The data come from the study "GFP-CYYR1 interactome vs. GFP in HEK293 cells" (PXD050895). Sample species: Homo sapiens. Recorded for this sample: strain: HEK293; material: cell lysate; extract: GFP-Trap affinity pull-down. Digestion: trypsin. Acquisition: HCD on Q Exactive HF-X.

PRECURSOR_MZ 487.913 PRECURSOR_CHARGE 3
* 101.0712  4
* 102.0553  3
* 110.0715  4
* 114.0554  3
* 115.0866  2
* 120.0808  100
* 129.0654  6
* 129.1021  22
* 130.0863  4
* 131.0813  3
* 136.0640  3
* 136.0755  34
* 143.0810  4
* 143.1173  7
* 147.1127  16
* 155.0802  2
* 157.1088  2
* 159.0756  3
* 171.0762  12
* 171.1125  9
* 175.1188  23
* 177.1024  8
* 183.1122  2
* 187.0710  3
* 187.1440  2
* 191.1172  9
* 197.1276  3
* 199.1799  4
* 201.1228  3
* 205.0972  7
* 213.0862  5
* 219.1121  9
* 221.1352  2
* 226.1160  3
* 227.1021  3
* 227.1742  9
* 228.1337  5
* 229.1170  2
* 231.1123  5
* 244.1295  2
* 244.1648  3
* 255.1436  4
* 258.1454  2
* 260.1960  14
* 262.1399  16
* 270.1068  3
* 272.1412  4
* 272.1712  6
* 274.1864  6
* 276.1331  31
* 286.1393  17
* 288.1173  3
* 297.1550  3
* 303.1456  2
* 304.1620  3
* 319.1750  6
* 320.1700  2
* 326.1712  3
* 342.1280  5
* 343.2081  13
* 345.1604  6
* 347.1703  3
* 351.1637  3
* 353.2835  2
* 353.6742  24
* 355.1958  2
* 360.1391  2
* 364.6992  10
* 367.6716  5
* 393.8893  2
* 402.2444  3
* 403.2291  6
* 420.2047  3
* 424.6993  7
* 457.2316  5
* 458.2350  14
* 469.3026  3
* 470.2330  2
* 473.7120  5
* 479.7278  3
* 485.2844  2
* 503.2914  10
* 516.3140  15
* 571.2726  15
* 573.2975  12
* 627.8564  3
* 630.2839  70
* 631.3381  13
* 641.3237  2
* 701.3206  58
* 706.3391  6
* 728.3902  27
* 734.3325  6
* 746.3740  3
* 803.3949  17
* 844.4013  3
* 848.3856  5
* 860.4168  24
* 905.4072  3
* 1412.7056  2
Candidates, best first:
- YRHNYPDLVER | 0.99
Chemical formula: C65H96N20O19
Theoretical neutral mass: 1460.7161 Da
Protein match: Opioid growth factor receptor (OGFR, Q9NZT2)
Residues: 75-85
Observed mass: 1460.717 Da
Order taken from the database: Y1-R2
Matched peaks: immonium Y at 136.08, y6 at 728.39, y1 at 175.12, b4++ at 286.14, b4 at 571.27, y4 at 516.31, y5 at 631.34, y6++ at 364.70, b5 at 734.33, y3 at 403.23, a5 at 706.34, b3 at 457.23, b5++ at 367.67, b7++ at 473.71, immonium H at 110.07, immonium E at 102.06, y2 at 304.16, internal-PDL at 326.17, y10-NH3++ at 641.32, b2 at 320.17, b3++ at 229.12, b2-NH3 at 303.15, y1-H2O at 157.11